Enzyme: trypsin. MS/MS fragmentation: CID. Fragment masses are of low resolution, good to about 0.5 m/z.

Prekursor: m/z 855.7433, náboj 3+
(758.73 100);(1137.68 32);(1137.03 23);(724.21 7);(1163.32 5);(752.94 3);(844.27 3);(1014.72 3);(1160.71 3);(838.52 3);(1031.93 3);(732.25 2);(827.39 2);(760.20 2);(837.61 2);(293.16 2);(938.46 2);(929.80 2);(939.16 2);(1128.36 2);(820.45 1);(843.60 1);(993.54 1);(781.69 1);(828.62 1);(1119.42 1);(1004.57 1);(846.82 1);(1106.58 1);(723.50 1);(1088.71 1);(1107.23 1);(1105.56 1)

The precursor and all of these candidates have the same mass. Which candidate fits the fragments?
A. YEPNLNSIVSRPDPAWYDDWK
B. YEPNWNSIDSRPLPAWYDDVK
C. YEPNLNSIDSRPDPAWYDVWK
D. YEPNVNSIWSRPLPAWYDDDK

Select B (YEPNWNSIDSRPLPAWYDDVK). b and y ion matches: 5 for A, 13 for B, 5 for C and 6 for D.

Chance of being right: 0.99
Ions assigned: 724.21 [y12(2+)]; 758.73 [y19(3+)]; 1031.93 [y17(2+)]; 1137.03 [y19(2+)]; 1160.71 [b19(2+)]